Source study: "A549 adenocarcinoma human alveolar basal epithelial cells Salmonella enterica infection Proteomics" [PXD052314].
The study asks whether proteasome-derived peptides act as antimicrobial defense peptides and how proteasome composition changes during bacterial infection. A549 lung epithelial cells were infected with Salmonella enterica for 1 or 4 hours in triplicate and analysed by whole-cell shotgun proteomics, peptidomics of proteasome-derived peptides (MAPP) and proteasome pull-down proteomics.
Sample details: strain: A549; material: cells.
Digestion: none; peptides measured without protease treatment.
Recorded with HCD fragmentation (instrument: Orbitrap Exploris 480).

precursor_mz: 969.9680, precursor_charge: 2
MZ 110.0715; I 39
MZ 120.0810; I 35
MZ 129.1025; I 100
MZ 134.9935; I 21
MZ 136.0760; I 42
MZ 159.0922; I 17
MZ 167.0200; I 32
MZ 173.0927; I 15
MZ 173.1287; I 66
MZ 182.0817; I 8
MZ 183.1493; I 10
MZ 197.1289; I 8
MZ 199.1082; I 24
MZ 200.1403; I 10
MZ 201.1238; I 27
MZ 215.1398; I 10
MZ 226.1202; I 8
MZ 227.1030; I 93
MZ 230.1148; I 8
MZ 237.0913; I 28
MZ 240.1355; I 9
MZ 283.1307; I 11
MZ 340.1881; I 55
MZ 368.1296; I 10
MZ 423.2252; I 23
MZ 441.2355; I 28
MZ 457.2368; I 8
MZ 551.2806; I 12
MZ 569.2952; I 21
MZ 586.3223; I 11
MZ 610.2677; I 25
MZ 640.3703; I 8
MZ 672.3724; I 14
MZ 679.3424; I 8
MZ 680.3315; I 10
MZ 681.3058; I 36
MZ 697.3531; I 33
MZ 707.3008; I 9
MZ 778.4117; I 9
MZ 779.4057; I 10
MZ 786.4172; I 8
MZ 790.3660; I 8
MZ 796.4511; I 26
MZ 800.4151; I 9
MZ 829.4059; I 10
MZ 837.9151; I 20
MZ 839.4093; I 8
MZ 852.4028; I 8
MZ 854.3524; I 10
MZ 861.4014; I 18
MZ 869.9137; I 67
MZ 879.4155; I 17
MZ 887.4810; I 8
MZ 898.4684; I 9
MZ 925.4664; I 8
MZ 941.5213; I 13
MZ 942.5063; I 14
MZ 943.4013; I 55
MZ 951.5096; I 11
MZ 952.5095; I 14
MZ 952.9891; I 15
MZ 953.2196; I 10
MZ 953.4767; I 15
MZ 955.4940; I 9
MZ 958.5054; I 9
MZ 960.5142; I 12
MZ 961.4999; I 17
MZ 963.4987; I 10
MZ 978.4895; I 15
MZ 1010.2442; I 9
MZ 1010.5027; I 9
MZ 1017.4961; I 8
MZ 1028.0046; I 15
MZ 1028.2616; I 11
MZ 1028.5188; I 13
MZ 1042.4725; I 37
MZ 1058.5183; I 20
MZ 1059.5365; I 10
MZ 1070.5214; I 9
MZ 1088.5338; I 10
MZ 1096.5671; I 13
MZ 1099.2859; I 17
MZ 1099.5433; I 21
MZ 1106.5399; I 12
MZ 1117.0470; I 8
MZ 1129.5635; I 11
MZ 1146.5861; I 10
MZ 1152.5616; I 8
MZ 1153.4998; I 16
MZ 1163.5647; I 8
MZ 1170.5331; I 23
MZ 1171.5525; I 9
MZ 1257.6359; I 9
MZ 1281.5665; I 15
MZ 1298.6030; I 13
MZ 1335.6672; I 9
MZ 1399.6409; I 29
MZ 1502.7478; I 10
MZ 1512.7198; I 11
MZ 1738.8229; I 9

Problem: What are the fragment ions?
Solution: 237.0913 is y2; 368.1296 is y3; 610.2677 is y5; 681.3058 is y6; 943.4013 is y8; 1042.4725 is y9; 1170.5331 is y10; 1298.6030 is y11; 1399.6409 is y12; 1512.7198 is y13; 1738.8229 is y15; 869.9137 is y15^2+; 201.1238 is b2; 786.4172 is b14^2+; 173.0927 is y2-CH4SO; 1106.5399 is y10-CH4SO; 1153.4998 is y10-NH3; 1281.5665 is y11-NH3; 837.9151 is y15-CH4SO^2+; 861.4014 is y15-NH3^2+; 173.1287 is a2; 340.1881 is internal-PEL; 441.2355 is internal-PELT; 569.2952 is internal-PELTQ; 697.3531 is internal-PELTQQ; 120.0810 is imm F

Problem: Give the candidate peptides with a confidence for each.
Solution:
1) TVPELTQQVFDAKNMM[Oxidation]A (very likely, 95%)

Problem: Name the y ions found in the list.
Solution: y2, y3, y5, y6, y8, y9, y10, y11, y12, y13 and y15.